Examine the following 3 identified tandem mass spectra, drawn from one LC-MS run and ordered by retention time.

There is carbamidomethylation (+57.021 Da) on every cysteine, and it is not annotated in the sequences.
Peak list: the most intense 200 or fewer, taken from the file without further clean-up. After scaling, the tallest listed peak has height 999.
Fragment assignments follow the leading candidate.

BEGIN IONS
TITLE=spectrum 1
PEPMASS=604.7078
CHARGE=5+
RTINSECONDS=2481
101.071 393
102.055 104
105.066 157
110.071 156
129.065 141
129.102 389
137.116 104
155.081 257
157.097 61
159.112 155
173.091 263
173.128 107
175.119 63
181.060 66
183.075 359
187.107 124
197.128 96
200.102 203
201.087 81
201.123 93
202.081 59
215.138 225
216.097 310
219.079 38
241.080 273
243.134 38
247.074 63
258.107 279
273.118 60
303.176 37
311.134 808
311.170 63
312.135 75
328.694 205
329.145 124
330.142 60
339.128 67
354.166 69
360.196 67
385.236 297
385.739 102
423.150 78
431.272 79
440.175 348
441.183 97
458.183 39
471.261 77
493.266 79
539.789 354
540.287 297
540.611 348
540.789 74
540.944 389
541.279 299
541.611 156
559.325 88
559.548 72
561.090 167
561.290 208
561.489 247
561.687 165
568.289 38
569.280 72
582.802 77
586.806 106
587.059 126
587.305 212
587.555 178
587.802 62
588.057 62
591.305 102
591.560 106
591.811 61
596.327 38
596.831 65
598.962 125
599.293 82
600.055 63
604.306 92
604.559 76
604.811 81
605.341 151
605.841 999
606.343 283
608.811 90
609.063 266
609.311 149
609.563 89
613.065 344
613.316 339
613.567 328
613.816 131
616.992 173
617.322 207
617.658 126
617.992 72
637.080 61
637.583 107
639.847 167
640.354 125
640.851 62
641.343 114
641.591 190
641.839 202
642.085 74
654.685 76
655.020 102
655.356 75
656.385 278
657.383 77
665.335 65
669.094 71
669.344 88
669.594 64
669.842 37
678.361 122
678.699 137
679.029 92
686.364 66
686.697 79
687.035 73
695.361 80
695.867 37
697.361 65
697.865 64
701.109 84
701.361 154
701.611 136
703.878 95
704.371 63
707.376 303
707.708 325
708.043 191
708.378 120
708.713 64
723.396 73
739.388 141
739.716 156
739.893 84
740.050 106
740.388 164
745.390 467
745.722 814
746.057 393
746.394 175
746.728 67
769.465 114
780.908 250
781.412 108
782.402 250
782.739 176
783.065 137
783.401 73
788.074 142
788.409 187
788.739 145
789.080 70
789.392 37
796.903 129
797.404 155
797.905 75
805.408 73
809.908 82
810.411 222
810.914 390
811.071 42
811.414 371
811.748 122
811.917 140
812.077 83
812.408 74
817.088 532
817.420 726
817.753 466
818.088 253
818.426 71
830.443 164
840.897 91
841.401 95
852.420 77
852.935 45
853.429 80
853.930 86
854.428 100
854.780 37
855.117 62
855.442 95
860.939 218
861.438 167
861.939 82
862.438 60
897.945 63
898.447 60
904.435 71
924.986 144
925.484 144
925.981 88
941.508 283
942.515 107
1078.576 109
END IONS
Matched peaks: 175.119 y1 +R, 303.176 y2 +Q, 431.272 y3 +K, 559.325 y4 +Q, 656.385 y5 +P, 328.694 y5^2, 769.465 y6 +I, 385.236 y6^2, 941.508 y8 +GD, 471.261 y8^2, 1078.576 y9 +H, 539.789 y9^2, 360.196 y9^3, 596.327 y10^2 +L, 639.847 y11^2 +S, 703.878 y12^2 +Q, 739.388 y13^2 +A, 493.266 y13^3, 796.903 y14^2 +D, 860.939 y15^2 +Q, 924.986 y16^2 +K, 616.992 y16^3, 654.685 y17^3 +I, 678.361 y18^3 +A, 707.376 y19^3 +S, 745.390 y20^3 +N, 788.074 y21^3 +Q, 817.088 y22^3 +S, 854.780 y23^3 +L, 201.087 b2 +EA, 329.145 b3 +Q, 458.183 b4 +E, 695.361 y12-NH3^2, 852.420 y15-NH3^2, 183.075 b2-H2O, 311.134 b3-H2O, 440.175 b4-H2O, 102.055 a1, 173.091 a2, 273.118 internal NSA, 330.142 internal SQN, 101.071 imm Q, 110.071 imm H, 312.135 b3-H2O isotope, 385.739 y6^2 isotope, 540.287 y9^2 isotope, 540.789 y9^2 2nd isotope, 617.322 y16^3 isotope, 617.658 y16^3 2nd isotope, 617.992 y16^3 3rd isotope, 640.354 y11^2 isotope, 640.851 y11^2 2nd isotope, 655.020 y17^3 isotope, 655.356 y17^3 2nd isotope, 657.383 y5 isotope, 678.699 y18^3 isotope, 679.029 y18^3 2nd isotope, 695.867 y12-NH3^2 isotope, 707.708 y19^3 isotope, 708.043 y19^3 2nd isotope, 708.378 y19^3 3rd isotope, 739.893 y13^2 isotope, 745.722 y20^3 isotope, 746.057 y20^3 2nd isotope, 746.394 y20^3 3rd isotope, 788.409 y21^3 isotope, 788.739 y21^3 2nd isotope, 789.080 y21^3 3rd isotope, 797.404 y14^2 isotope, 797.905 y14^2 2nd isotope, 817.420 y22^3 isotope, 817.753 y22^3 2nd isotope, 818.088 y22^3 3rd isotope, 855.117 y23^3 isotope, 861.438 y15^2 isotope, 861.939 y15^2 2nd isotope, 862.438 y15^2 3rd isotope, 925.484 y16^2 isotope, 925.981 y16^2 2nd isotope, 942.515 y8 isotope
Hits:
- EAQELSQNSAIKQDAQSLHGDIPQKQR (0.99)
PTMs: none; Elemental formula: C125H207N41O46; Share of listed intensity explained: 46%

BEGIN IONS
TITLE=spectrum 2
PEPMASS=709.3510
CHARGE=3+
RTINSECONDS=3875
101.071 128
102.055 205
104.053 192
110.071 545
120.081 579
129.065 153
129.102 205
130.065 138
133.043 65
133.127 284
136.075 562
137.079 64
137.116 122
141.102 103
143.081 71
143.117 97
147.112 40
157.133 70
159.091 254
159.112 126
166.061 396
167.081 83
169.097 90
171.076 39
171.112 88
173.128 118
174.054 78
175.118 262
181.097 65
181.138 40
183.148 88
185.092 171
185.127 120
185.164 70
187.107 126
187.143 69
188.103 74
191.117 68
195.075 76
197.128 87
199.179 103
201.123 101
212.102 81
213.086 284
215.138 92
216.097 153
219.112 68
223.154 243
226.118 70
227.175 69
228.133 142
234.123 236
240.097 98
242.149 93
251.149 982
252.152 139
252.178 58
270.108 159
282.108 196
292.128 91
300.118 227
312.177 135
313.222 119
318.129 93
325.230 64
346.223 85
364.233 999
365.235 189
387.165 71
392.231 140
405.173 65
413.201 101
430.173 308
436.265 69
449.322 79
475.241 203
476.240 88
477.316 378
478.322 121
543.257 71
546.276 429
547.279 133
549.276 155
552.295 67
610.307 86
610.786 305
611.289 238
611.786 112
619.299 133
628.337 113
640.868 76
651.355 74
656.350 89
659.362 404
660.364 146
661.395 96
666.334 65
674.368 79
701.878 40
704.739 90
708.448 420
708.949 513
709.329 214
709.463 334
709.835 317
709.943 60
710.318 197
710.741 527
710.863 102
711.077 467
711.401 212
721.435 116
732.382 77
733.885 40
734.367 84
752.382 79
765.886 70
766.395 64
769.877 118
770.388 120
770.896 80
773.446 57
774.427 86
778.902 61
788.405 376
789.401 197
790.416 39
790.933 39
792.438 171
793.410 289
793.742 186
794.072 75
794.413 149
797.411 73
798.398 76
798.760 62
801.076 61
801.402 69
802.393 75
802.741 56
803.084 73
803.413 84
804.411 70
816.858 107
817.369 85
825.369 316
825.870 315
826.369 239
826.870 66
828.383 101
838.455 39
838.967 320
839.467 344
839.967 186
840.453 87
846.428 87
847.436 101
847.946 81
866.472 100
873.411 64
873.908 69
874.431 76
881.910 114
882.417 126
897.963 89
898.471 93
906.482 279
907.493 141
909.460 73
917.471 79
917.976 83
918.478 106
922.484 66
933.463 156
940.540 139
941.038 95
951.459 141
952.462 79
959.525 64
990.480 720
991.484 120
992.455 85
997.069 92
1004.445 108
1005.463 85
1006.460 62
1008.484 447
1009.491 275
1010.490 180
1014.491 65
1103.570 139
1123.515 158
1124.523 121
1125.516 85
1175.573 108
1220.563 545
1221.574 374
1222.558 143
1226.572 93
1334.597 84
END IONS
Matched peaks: 175.118 y1 +R, 312.177 y2 +H, 475.241 y3 +Y, 546.276 y4 +A, 659.362 y5 +I, 788.405 y6 +E, 951.459 y7 +Y, 1008.484 y8 +G, 1123.515 y9 +D, 1220.563 y10 +P, 610.786 y10^2, 1334.597 y11 +N, 825.369 y14^2 +PSM, 881.910 y15^2 +L, 251.149 b2 +IH, 364.233 b3 +L, 477.316 b4 +L, 661.395 b6 +PS, 792.438 b7 +M, 906.482 b8 +N, 1175.573 b11 +PDG, 990.480 y8-H2O, 816.858 y14-NH3^2, 346.223 b3-H2O, 774.427 b7-H2O, 223.154 a2, 449.322 a4, 157.133 internal IA-CO, 167.081 internal PS-H2O, 185.092 internal PS, 185.127 internal IA, 199.179 internal LL-CO, 212.102 internal NP, 213.086 internal PD, 227.175 internal LL, 270.108 internal PDG, 430.173 internal PSMN, 102.055 imm E, 104.053 imm M, 110.071 imm H, 136.075 imm Y, 137.079 imm Y isotope, 252.152 b2 isotope, 365.235 b3 isotope, 476.240 y3 isotope, 478.322 b4 isotope, 547.279 y4 isotope, 611.289 y10^2 isotope, 611.786 y10^2 2nd isotope, 660.364 y5 isotope, 825.870 y14^2 isotope, 826.369 y14^2 2nd isotope, 826.870 y14^2 3rd isotope, 882.417 y15^2 isotope, 907.493 b8 isotope, 952.462 y7 isotope, 991.484 y8-H2O isotope, 1009.491 y8 isotope, 1010.490 y8 2nd isotope, 1124.523 y9 isotope, 1221.574 y10 isotope
Hits:
- IHLLPSMNPDGYEIAYHR (0.99)
PTMs: none; Elemental formula: C96H144N26O27S; Share of listed intensity explained: 46%

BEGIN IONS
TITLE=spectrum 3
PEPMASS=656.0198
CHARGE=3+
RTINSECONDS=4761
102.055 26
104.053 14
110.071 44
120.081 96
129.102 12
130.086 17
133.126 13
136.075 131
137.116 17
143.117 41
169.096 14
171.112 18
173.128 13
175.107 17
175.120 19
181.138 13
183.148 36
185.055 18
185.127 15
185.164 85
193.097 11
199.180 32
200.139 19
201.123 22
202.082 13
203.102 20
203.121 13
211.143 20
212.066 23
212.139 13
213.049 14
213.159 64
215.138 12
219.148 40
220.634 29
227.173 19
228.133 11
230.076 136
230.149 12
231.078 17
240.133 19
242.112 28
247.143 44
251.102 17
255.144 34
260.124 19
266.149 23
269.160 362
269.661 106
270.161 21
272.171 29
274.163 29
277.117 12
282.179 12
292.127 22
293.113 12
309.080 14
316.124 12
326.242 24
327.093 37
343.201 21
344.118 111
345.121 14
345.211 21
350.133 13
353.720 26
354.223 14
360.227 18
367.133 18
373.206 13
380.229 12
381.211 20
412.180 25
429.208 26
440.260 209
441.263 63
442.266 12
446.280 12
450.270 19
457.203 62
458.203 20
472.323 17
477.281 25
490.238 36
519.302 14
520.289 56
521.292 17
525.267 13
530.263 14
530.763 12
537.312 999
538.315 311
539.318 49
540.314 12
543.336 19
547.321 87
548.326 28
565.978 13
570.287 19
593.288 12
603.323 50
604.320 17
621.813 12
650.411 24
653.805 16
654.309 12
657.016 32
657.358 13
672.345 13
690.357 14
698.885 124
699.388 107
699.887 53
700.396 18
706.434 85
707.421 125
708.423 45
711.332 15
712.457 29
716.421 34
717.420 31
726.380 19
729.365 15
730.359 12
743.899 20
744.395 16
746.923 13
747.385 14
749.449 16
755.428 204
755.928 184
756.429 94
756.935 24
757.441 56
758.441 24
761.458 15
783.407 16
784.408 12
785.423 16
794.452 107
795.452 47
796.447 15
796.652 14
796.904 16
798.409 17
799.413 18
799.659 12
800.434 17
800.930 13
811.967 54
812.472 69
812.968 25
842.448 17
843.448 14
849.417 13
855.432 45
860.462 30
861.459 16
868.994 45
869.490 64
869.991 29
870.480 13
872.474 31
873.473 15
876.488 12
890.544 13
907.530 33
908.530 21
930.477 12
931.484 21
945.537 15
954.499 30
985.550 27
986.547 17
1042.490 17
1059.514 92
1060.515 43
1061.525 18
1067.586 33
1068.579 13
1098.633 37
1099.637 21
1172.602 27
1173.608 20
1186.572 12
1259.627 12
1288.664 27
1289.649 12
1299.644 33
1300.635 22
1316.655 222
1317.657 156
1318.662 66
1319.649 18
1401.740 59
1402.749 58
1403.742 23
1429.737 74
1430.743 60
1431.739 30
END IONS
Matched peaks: 175.120 y1 +R, 272.171 y2 +P, 440.260 y4 +PA, 220.634 y4^2, 537.312 y5 +P, 269.160 y5^2, 707.421 y7 +GI, 794.452 y8 +S, 907.530 y9 +L, 698.885 y13^2, 755.428 y14^2 +L, 811.967 y15^2 +L, 868.994 y16^2 +N, 230.076 b2 +DN, 344.118 b3 +N, 457.203 b4 +L, 570.287 b5 +L, 783.407 b7 +GR, 930.477 b8 +F, 1059.514 b9 +E, 530.263 b9^2, 1172.602 b10 +L, 1259.627 b11 +S, 1316.655 b12 +G, 1429.737 b13 +I, 255.144 y2-NH3, 520.289 y5-NH3, 212.066 b2-H2O, 213.049 b2-NH3, 327.093 b3-NH3, 1042.490 b9-NH3, 202.082 a2, 316.124 a3, 429.208 a4, 1288.664 a12, 1401.740 a13, 143.117 internal LG-CO, 169.096 internal PA, 171.112 internal LG, 173.128 internal LS-CO, 183.148 internal IP-CO, 199.180 internal LL-CO, 200.139 internal NL-CO, 201.123 internal LS, 211.143 internal IP, 227.173 internal LL, 228.133 internal NL, 266.149 internal PPA, 277.117 internal FE, 490.238 internal GRFE, 102.055 imm E, 120.081 imm F, 231.078 b2 isotope, 269.661 y5^2 isotope, 270.161 y5^2 2nd isotope, 345.121 b3 isotope, 441.263 y4 isotope, 442.266 y4 2nd isotope, 458.203 b4 isotope, 521.292 y5-NH3 isotope, 530.763 b9^2 isotope, 538.315 y5 isotope, 539.318 y5 2nd isotope, 699.388 y13^2 isotope, 699.887 y13^2 2nd isotope, 708.423 y7 isotope, 755.928 y14^2 isotope, 756.429 y14^2 2nd isotope, 756.935 y14^2 3rd isotope, 784.408 b7 isotope, 795.452 y8 isotope, 812.472 y15^2 isotope, 812.968 y15^2 2nd isotope, 869.490 y16^2 isotope, 869.991 y16^2 2nd isotope, 908.530 y9 isotope, 1060.515 b9 isotope, 1061.525 b9 2nd isotope, 1173.608 b10 isotope, 1317.657 b12 isotope, 1318.662 b12 2nd isotope, 1402.749 a13 isotope, 1403.742 a13 2nd isotope, 1430.743 b13 isotope, 1431.739 b13 2nd isotope
Hits:
- DNNLLGRFELSGIPPAPR (0.99)
PTMs: none; Elemental formula: C87H140N26O26; Share of listed intensity explained: 69%

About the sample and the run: Taxonomy: Homo sapiens. The sample: extract: whole proteome; method: triplex SILAC (light/medium/heavy), basic reversed-phase fractionation, Q Exactive; silac mix: light lenalidomide 1 uM, medium lenalidomide 10 uM, heavy DMSO; fraction: 17. The protein sample was treated with trypsin for digestion. The technique used to fragment the peptides was HCD.